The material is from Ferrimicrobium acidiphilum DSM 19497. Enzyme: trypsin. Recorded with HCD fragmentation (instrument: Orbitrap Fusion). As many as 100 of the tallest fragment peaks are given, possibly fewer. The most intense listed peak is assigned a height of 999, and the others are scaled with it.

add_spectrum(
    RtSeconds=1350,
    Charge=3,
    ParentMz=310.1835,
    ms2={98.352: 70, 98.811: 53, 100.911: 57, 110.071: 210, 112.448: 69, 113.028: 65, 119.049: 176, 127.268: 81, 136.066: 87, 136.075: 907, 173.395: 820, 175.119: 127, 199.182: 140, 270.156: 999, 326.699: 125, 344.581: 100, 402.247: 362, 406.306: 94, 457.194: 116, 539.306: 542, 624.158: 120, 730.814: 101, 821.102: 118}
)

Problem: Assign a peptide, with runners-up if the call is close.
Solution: YLLHNLR - 99%

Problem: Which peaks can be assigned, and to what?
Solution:
  175.119 y1
  402.247 y3
  539.306 y4
  270.156 y4(2+)
  326.699 y5(2+)
  110.071 H immonium
  136.075 Y immonium

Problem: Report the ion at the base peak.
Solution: What appears at m/z 270.156 is y4(2+), namely the last 4 residues (HNLR), charge 2+.

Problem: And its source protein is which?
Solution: Hypoxanthine phosphoribosyltransferase (hpt, A0A0D8FUN1), residues 114 to 120.